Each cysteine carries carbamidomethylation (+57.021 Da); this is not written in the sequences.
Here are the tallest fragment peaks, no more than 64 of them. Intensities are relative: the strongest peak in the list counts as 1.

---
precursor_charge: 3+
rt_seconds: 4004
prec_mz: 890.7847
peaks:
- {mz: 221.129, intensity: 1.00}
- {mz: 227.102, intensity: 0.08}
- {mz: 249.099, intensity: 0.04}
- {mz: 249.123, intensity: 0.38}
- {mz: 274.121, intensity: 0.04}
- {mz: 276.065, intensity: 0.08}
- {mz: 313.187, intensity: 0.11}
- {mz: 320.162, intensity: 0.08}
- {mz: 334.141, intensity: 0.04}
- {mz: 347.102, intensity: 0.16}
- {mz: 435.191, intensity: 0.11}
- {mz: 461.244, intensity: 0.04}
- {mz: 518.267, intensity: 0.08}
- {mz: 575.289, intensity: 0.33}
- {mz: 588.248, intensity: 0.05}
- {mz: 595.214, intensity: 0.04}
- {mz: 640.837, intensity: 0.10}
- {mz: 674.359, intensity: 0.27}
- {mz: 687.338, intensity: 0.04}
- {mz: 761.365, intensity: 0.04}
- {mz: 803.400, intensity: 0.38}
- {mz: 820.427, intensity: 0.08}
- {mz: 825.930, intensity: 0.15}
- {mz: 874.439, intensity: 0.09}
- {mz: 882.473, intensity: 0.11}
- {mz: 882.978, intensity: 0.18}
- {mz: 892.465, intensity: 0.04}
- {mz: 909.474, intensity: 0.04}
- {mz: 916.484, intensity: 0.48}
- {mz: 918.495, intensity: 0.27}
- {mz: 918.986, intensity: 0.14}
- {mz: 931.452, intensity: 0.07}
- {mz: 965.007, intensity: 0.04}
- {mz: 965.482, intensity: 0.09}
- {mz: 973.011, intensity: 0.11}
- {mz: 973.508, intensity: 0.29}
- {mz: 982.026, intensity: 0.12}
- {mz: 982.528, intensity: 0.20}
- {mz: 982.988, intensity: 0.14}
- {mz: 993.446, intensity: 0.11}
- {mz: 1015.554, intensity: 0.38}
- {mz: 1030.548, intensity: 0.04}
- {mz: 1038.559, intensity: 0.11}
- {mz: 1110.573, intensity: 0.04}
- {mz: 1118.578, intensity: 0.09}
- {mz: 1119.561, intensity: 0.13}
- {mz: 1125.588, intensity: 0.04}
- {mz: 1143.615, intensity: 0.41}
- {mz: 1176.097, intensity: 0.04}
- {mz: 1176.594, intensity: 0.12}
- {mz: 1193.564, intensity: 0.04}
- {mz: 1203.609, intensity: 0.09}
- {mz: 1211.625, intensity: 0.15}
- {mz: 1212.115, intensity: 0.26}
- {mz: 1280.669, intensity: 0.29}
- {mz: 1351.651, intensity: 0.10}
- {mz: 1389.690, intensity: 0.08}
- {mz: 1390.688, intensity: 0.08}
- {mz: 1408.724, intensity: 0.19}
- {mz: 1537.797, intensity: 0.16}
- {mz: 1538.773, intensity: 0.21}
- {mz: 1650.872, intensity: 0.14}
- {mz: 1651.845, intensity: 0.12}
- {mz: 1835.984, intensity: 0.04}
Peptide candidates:
1) TFADCIQALLEQHQVLEVGGNTAR (99%)
Share of listed intensity explained: 73%
Backbone bonds with an ion: 18 of 23
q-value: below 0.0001
Residues the ladder does not order: T1-F2, Q7-A8, N21-R24
Peak annotations:
y4	461.244
y5	518.267
y6	575.289
y7	674.359
y8	803.400
y9	916.484
y10	1015.554
y11	1143.615
y12	1280.669
y12++	640.837
y13	1408.724
y14	1537.797
y15	1650.872
y15++	825.930
y16++	882.473
y18++	982.026
y19++	1038.559
y20++	1118.578
y21++	1176.097
y22++	1211.625
b2	249.123
b3	320.162
b4	435.191
b5	595.214
b12	1390.688
y11-H2O	1125.588
y17-NH3++	909.474
y18-H2O++	973.011
y18-NH3++	973.508
a2	221.129
int. CI	274.121
int. DC	276.065
int. IQA	313.187
int. FAD	334.141
int. ADC	347.102
y16++ iso1	882.978
y18++ iso1	982.528

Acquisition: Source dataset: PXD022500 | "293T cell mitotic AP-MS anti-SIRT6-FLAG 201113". Derived from Homo sapiens. The sample: strain: HEK293T; material: cells; treatment: paclitaxel (mitotic arrest); time: mitosis; medium: DMEM with 10% fetal bovine serum; extract: anti-FLAG immunoprecipitation, in-gel digest. Proteins were digested with trypsin. Which instrument and fragmentation? Q Exactive HF and HCD.